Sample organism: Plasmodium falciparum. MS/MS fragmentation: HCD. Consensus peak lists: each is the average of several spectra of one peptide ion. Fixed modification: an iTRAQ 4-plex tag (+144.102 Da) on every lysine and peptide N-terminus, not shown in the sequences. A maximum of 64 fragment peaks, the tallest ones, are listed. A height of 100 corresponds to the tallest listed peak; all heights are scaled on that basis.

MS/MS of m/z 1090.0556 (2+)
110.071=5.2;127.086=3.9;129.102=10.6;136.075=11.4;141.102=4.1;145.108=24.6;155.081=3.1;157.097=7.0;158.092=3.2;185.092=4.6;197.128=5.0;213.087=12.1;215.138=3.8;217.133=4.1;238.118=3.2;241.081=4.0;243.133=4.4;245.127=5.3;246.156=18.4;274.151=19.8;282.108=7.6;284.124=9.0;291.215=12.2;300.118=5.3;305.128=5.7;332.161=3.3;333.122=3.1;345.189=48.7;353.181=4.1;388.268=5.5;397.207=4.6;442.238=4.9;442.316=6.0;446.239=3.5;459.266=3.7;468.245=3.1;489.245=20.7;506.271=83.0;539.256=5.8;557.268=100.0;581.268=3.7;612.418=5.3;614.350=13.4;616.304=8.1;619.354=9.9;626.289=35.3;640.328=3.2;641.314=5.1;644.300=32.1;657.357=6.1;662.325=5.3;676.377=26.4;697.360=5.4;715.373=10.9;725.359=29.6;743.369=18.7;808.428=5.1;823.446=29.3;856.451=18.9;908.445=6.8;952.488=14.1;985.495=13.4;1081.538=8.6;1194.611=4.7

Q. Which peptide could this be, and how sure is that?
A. EAPDSVLELEEFGLPFSR (99%)

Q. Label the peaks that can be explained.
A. y4 at 506.27, y5 at 619.35, y6 at 676.38, y7 at 823.45, y8 at 952.49, y9 at 1081.54, y10 at 1194.61, b1 at 274.15, b2 at 345.19, b3 at 442.24, b4 at 557.27, b5 at 644.30, b6 at 743.37, b7 at 856.45, b8 at 985.50, y1-NH3 at 158.09, y2-NH3 at 245.13, y4-NH3 at 489.25, b4-H2O at 539.26, b5-H2O at 626.29, b6-H2O at 725.36, a1 at 246.16, a5 at 616.30, a6 at 715.37, PD-CO internal at 185.09, PD internal at 213.09, LE-CO internal at 215.14, LE internal at 243.13, PDS-H2O internal at 282.11, APD internal at 284.12, PDS internal at 300.12, PFS internal at 332.16, PDSVLE internal at 641.31, tag ion at 145.11

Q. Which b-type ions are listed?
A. b1, b2, b3, b4, b5, b6, b7 and b8.

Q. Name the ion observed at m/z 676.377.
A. Identity of m/z 676.377: y6 - the last 6 residues (GLPFSR), charge 1+.

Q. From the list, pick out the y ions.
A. y4, y5, y6, y7, y8, y9 and y10.